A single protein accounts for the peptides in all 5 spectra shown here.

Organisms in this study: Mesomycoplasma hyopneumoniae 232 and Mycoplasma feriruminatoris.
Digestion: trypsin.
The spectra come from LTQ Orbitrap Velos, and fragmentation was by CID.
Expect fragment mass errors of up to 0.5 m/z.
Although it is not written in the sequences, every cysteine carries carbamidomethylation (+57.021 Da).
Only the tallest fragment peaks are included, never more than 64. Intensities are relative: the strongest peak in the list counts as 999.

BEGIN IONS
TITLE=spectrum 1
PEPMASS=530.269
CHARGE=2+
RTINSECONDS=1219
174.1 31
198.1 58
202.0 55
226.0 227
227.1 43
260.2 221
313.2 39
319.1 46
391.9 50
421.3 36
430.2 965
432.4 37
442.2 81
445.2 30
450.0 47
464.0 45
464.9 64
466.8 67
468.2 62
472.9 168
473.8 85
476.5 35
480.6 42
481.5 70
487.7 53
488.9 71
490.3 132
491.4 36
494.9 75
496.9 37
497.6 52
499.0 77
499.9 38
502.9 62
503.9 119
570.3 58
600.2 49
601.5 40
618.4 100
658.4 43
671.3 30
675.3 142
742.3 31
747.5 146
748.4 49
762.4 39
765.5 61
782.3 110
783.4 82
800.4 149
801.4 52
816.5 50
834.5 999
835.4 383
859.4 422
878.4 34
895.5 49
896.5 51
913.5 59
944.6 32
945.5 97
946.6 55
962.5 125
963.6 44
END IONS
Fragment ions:
- 260.2: y2
- 490.3: y4
- 618.4: y5
- 747.5: y6
- 834.5: y7
- 962.5: y8
- 226.0: b2
- 313.2: b3
- 442.2: b4
- 570.3: b5
- 671.3: b6
- 800.4: b7
- 913.5: b8
- 816.5: y7-H2O
- 944.6: y8-H2O
- 945.5: y8-NH3
- 472.9: y8-H2O(2+)
- 782.3: b7-H2O
- 895.5: b8-H2O
- 896.5: b8-NH3
- 198.1: a2
- 491.4: y4 iso1
- 748.4: y6 iso1
- 801.4: b7 iso1
- 835.4: y7 iso1
- 946.6: y8-NH3 iso1
- 963.6: y8 iso1
Candidate: PQSEQTEIK [0.99]

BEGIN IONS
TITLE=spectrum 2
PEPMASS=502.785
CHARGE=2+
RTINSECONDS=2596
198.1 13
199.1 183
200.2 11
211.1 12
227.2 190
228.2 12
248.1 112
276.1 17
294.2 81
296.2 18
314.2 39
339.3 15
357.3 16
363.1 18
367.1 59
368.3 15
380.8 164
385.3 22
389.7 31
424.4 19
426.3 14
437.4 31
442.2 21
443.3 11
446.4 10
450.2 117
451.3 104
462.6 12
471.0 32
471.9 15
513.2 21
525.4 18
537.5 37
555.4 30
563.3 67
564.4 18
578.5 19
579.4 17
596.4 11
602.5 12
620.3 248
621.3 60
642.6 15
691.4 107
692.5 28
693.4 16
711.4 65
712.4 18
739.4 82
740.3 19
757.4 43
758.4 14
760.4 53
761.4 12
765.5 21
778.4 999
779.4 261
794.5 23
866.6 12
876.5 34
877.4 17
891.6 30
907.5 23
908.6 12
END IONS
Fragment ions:
- 248.1: y2
- 450.2: y4
- 563.3: y5
- 620.3: y6
- 691.4: y7
- 778.4: y8
- 389.7: y8(2+)
- 891.6: y9
- 227.2: b2
- 314.2: b3
- 385.3: b4
- 442.2: b5
- 555.4: b6
- 757.4: b8
- 760.4: y8-H2O
- 380.8: y8-H2O(2+)
- 367.1: b4-H2O
- 537.5: b6-H2O
- 739.4: b8-H2O
- 199.1: a2
- 368.3: b4-H2O iso1
- 564.4: y5 iso1
- 621.3: y6 iso1
- 692.5: y7 iso1
- 740.3: b8-H2O iso1
- 758.4: b8 iso1
- 779.4: y8 iso1
Candidate: LLSAGISDTK [0.99]

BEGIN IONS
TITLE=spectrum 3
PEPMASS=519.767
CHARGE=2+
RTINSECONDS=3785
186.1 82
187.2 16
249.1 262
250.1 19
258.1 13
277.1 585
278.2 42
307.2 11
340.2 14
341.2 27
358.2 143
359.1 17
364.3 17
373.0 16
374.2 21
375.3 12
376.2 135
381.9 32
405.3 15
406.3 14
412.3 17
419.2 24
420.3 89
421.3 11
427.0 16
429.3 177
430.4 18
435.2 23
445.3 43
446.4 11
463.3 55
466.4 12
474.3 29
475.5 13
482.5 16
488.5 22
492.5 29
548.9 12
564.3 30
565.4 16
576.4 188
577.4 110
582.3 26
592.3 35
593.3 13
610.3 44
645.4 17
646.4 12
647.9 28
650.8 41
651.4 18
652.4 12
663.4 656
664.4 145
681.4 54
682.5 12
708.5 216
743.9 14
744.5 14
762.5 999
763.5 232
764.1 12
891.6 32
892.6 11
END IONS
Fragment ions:
- 429.3: y4
- 576.4: y5
- 663.4: y6
- 762.5: y7
- 381.9: y7(2+)
- 891.6: y8
- 277.1: b2
- 376.2: b3
- 463.3: b4
- 610.3: b5
- 681.4: b6
- 341.2: y3-NH3
- 445.3: b4-H2O
- 592.3: b5-H2O
- 249.1: a2
- 435.2: a4
- 582.3: a5
- 358.2: b3-H2O or y3
- 430.4: y4 iso1
- 446.4: b4-H2O iso1
- 593.3: b5-H2O iso1
- 664.4: y6 iso1
- 682.5: b6 iso1
- 763.5: y7 iso1
Candidate: FEVSFAPNK [0.99]

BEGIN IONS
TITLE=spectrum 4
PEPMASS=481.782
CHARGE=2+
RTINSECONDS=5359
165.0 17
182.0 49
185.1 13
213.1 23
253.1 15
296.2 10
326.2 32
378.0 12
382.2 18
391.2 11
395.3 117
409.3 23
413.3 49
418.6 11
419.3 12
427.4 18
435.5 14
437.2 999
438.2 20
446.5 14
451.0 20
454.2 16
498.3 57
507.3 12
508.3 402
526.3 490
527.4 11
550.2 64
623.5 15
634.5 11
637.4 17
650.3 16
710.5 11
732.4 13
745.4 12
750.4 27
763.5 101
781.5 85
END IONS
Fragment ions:
- 182.0: y1
- 437.2: y4
- 550.2: y5
- 750.4: y7
- 213.1: b2
- 326.2: b3
- 413.3: b4
- 526.3: b5
- 781.5: b8
- 395.3: b4-H2O
- 508.3: b5-H2O
- 763.5: b8-H2O
- 498.3: a5
- 438.2: y4 iso1
- 527.4: b5 iso1
Candidate: LVLSIPSAY [0.99]

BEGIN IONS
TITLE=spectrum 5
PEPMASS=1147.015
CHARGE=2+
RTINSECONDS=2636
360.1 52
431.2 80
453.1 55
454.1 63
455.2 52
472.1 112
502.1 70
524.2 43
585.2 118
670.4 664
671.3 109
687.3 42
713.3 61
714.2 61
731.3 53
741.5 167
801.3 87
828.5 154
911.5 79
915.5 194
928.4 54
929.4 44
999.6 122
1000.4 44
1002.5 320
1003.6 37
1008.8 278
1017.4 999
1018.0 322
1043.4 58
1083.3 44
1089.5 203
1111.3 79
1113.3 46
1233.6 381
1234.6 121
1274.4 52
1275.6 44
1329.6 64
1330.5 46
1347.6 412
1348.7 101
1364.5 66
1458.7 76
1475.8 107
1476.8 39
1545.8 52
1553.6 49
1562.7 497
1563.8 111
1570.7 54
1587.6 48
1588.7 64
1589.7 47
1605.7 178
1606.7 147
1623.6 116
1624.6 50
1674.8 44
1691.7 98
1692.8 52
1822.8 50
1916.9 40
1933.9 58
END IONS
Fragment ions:
- 360.1: y4
- 431.2: y5
- 670.4: y8
- 741.5: y9
- 828.5: y10
- 915.5: y11
- 1002.5: y12
- 1089.5: y13
- 1233.6: y15
- 1347.6: y16
- 1475.8: y17
- 1562.7: y18
- 1691.7: y19
- 1822.8: y20
- 1017.4: y22(2+)
- 731.3: b6
- 1623.6: b16
- 1933.9: b20
- 1329.6: y16-H2O
- 1458.7: y17-NH3
- 1545.8: y18-NH3
- 1674.8: y19-NH3
- 453.1: b4-H2O
- 454.1: b4-NH3
- 585.2: b5-NH3
- 713.3: b6-H2O
- 801.3: b7-NH3
- 928.4: b8-H2O
- 1043.4: b9-NH3
- 1274.4: b12-NH3
- 1605.7: b16-H2O
- 1916.9: b20-NH3
- 671.3: y8 iso1
- 1003.6: y12 iso1
- 1234.6: y15 iso1
- 1275.6: b12-NH3 iso1
- 1348.7: y16 iso1
- 1476.8: y17 iso1
- 1563.8: y18 iso1
- 1606.7: b16-H2O iso1
- 1624.6: b16 iso1
- 1692.8: y19 iso1
Candidate: QMPNMESQNSGSSSSAPAAAAAAK [0.99]

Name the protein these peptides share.
P146 adhesin like-protein, p97 paralog (p146, Q5ZZM3, Mesomycoplasma hyopneumoniae).

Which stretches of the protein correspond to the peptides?
FEVSFAPNK (103-111), PQSEQTEIK (341-349), LLSAGISDTK (906-915), LVLSIPSAY (1146-1154), QMPNMESQNSGSSSSAPAAAAAAK (1291-1314).

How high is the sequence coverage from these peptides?
5%, that is 61 of 1317 residues.